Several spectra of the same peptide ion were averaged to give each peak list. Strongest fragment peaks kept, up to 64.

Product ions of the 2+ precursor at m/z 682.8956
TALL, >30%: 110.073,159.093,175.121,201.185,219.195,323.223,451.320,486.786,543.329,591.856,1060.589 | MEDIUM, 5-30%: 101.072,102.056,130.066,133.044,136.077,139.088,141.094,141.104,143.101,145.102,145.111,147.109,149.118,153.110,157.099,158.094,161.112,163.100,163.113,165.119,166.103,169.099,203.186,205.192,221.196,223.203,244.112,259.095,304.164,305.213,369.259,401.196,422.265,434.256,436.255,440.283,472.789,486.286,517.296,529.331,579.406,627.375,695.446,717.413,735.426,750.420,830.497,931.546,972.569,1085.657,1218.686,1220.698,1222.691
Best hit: (itraq8)-ETLSIVGWR (confidence 90%)
Elemental formula: C55[13C]7H101N16[15N]O17
Calculated monoisotopic mass: 1363.7767 Da
Explained intensity: 16%
Cleavages seen: 6 of 8
Protein match: Glutamate synthase [NADPH] large chain (gltB, P09831)
Position in protein: 109-117
Stretches of unproven order: V6-W8
Ion assignments: 175.121 = y1+ | 517.296 = y4+ | 717.413 = y6+ | 830.497 = y7+ | 931.546 = y8+ | 434.256 = b1+ | 735.426 = b4+ | 158.094 = y1-NH3+ | 401.196 = y3-NH3+ | 102.056 = immonium E | 159.093 = immonium W | 305.213 = cleaved tag

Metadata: Source species: Escherichia coli. Which fragmentation method? HCD.